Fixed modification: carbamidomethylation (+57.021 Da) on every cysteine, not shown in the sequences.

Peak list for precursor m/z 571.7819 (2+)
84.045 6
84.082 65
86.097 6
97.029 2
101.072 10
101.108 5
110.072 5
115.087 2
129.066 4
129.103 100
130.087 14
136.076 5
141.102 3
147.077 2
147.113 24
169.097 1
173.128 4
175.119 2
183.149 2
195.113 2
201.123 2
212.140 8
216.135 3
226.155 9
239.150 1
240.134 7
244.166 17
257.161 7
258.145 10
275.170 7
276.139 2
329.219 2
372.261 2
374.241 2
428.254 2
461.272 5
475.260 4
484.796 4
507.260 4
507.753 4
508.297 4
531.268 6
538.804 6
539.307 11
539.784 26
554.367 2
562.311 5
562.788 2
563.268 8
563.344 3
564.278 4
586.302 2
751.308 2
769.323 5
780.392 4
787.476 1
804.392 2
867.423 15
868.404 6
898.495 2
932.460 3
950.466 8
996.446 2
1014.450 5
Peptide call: KM(ox)SSMTSVQK, probability 0.99
PTMs: oxidation on M2 | Theoretical neutral mass: 1141.5471 Da | Intensity explained: 69% | Backbone bonds with an ion: 8 of 9 | Species: Homo sapiens | Neutral mass: 1141.549 Da | Order not shown by the fragments: S4-M5
Peak labels: imm Q-NH3 = 84.045; imm K-NH3 = 84.082; imm Q = 101.072; a1 = 101.108; y1-H2O = 129.103; y1-NH3 = 130.087; y1 = 147.113; b2-CH4SO = 212.140; y2-H2O = 257.161; y2-NH3 = 258.145; y2 = 275.170; b2 = 276.139; y3 = 374.241; y4 = 461.272; parent-CH4SO^2 = 539.784; y5 = 562.311; parent-NH3^2 = 563.268; b7-H2O = 751.308; b7 = 769.323; y7 = 780.392; b8-CH4SO = 804.392; y8 = 867.423; y9-CH4SO = 950.466; b9 = 996.446; y9 = 1014.450

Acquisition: Species: Homo sapiens. Experimental condition: material: glioblastoma cell line cells. MS/MS fragmentation: HCD.